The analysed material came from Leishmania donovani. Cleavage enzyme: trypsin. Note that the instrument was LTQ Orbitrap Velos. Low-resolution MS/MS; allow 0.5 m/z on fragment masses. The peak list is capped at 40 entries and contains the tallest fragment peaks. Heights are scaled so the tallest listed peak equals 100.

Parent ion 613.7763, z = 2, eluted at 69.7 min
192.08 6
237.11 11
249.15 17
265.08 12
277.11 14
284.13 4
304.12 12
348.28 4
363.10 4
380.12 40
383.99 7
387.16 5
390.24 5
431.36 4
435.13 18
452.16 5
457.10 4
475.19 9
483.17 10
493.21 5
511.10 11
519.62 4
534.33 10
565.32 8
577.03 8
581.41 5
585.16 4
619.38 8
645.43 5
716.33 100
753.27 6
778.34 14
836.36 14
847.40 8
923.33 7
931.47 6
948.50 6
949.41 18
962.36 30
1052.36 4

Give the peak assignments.
304.12 is y2; 619.38 is y5; 716.33 is y6; 847.40 is y7; 962.36 is y8; 265.08 is b2; 380.12 is b3; 511.10 is b4; 923.33 is b8; 1052.36 is b9; 363.10 is b3-NH3; 493.21 is b4-H2O; 237.11 is a2; 483.17 is a4

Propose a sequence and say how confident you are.
* YTDMPTVDER 99%

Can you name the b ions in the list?
b2, b3, b4, b8 and b9.

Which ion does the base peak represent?
Ion: y6. m/z: 716.33. Corresponds to the last 6 residues (PTVDER), charge 1+.

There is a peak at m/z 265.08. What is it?
m/z 265.08, ion b2, the first 2 residues (YT), charge 1+.

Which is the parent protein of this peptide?
Probable eukaryotic initiation factor 4A (LDHU3_35.4120, A0A6J8FRP7), residues 642 to 651 (not unique: other genes encoding it, 3).